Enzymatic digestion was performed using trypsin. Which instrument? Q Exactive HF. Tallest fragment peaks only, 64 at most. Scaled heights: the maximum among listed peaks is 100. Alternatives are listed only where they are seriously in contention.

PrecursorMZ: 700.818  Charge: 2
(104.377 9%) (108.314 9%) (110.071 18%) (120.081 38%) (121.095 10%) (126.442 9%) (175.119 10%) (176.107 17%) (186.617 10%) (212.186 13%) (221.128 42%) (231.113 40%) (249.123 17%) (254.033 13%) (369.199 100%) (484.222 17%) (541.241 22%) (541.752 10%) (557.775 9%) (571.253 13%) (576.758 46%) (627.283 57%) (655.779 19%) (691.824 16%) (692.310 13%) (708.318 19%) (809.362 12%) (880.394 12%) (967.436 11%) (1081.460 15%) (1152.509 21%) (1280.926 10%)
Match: FTAGGSATHSDHGR (0.99)
PTMs: none; Elemental formula: C57H85N21O21; Theoretical neutral mass: 1399.6229 Da; Intensity explained: 79%
Marked peaks: 175.12 y1; 369.20 y3; 484.22 y4; 571.25 y5; 708.32 y6; 809.36 y7; 880.39 y8; 967.44 y9; 1081.46 y11; 541.24 y11^2; 1152.51 y12; 576.76 y12^2; 627.28 y13^2; 249.12 b2; 231.11 b2-18; 221.13 a2; 691.82 parent-18^2; 692.31 parent-17^2; 110.07 imm. H; 120.08 imm. F